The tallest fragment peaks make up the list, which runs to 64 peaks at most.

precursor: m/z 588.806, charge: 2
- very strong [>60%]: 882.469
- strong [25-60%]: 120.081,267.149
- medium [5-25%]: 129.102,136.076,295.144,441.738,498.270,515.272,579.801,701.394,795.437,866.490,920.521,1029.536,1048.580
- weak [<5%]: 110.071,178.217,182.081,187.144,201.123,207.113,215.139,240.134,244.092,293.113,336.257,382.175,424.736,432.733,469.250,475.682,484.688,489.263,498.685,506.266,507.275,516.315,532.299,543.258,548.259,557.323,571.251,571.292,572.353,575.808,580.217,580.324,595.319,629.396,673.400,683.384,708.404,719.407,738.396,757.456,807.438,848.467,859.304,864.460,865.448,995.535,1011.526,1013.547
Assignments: 182.08 y1 +Y | 595.32 y4 +RKE | 708.40 y5 +I | 795.44 y6 +S | 882.47 y7 +S | 441.74 y7²⁺ | 1029.54 y8 +F | 515.27 y8²⁺ | 295.14 b2 +FF | 382.18 b3 +S | 738.40 b6 +SIR | 866.49 b7 +K | 995.54 b8 +E | 498.27 b8²⁺ | 293.11 y2-H2O | 864.46 y7-H2O | 865.45 y7-NH3 | 432.73 y7-H2O²⁺ | 1011.53 y8-H2O | 506.27 y8-H2O²⁺ | 489.26 b8-H2O²⁺ | 267.15 a2 | 579.80 precursor-H2O²⁺ | 201.12 int. SI | 120.08 immonium F | 136.08 immonium Y
First choice: FFSSIRKEY
Confidence in the match: very strong, 99%
Calculated mass: 1175.5975 Da
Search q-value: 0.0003
Measured neutral mass: 1175.597 Da
Order not fixed by the main ion series: none
Another precursor seems to contribute: KQYQIVERI, charge 2, m/z 588.84; its peaks: 516.32 y4 | 629.40 y5 | 757.46 y6 | 920.52 y7 | 1048.58 y8

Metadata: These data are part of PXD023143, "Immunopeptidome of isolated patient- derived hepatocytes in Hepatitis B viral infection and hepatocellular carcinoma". Organism(s): Homo sapiens. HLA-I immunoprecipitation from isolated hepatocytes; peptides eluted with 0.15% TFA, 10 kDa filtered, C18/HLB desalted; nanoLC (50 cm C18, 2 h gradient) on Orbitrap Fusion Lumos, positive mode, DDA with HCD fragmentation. Sample conditions: extract: HLA-I bound peptides (immunoprecipitation). Enzyme field: none; sample not digested. MS/MS on Orbitrap Fusion Lumos, fragmentation by HCD.